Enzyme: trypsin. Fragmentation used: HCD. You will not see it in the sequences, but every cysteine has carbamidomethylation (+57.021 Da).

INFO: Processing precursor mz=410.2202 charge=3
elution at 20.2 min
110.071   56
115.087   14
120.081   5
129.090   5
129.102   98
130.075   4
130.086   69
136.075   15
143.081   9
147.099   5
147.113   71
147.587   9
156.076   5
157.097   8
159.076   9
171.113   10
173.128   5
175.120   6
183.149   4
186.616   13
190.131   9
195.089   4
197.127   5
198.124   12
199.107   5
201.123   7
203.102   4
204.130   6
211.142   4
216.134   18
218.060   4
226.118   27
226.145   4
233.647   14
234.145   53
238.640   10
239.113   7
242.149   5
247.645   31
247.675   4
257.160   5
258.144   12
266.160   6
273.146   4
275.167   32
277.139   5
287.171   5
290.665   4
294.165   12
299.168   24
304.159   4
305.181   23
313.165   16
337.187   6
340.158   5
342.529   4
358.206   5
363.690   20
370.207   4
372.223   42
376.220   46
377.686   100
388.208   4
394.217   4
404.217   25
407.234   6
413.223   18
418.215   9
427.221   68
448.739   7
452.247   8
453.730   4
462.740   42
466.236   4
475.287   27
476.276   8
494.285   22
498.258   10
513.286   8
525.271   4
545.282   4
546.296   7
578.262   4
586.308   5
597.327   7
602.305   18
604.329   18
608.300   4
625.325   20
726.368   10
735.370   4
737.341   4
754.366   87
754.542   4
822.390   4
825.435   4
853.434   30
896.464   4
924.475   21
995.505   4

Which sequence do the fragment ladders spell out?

Precursor neutral mass is 1227.639 Da (m/z 410.2202, charge state 3+).

Beginning at water plus a proton (19.018), read the y ions from the C-terminus:
y1 147.113: +128.095 = K
y2 234.145: +87.032 = S
y3 305.181: +71.036 = A
y4 376.220: +71.039 = A
y5 475.287: +99.067 = V
y6 604.329: +129.042 = E
y7 735.370: +131.041 = M
Mass difference, last y ion to MH+: 493.28 = an unread stretch

Series: b; read from: N-terminus; start: a proton (1.007):
b2 294.165: +293.158 = perhaps H + R (order unknown)
b4 494.285: +200.120 = perhaps L/I + S, or T + V (order unknown)
b5 625.325: +131.040 = M
b6 754.366: +129.041 = E
b7 853.434: +99.068 = V
b8 924.475: +71.041 = A
b9 995.505: +71.030 = A
Step from the final b ion to the whole peptide (MH+ - H2O): 215.13 = perhaps K + S (order unknown)

Together the steps give [gap 293.158][gap 200.120]MEVAASK, with each open stretch written as its mass.

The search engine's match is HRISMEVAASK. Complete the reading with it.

Gap 293.158 -> HR (293.160)
Gap 200.120 -> IS (200.116)
Calculated mass 1227.639 Da; observed 1227.639 Da.

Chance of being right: 0.99
Ions assigned:
b6^2+: 377.69
y1-H2O: 129.10
b6: 754.37
y1: 147.11
y1-NH3: 130.09
b7^2+: 427.22
imm(H): 110.07
y2: 234.15
y4: 376.22
b8^2+: 462.74
b4^2+: 247.65
b7: 853.43
y5: 475.29
prec-H2O^3+: 404.22
y3: 305.18
b4: 494.29
b8: 924.48
b5: 625.33
y6: 604.33
y2-H2O: 216.13
b5^2+: 313.17
AA-CO internal: 115.09
b2: 294.17
b4-H2O^2+: 238.64
a6: 726.37
VA internal: 171.11
b9^2+: 498.26
b7-H2O^2+: 418.22
AA internal: 143.08
b2^2+: 147.59
AS internal: 159.08
b4-H2O: 476.28
IS internal: 201.12
a5: 597.33
y10^2+: 546.30
b3^2+: 204.13
b2-NH3: 277.14
IS-CO internal: 173.13
y3-H2O: 287.17
VAA internal: 242.15
y4-H2O: 358.21
b5-NH3: 608.30
b6-NH3: 737.34
a7: 825.44
b8-H2O^2+: 453.73
b9: 995.51
y7: 735.37
b5-H2O^2+: 304.16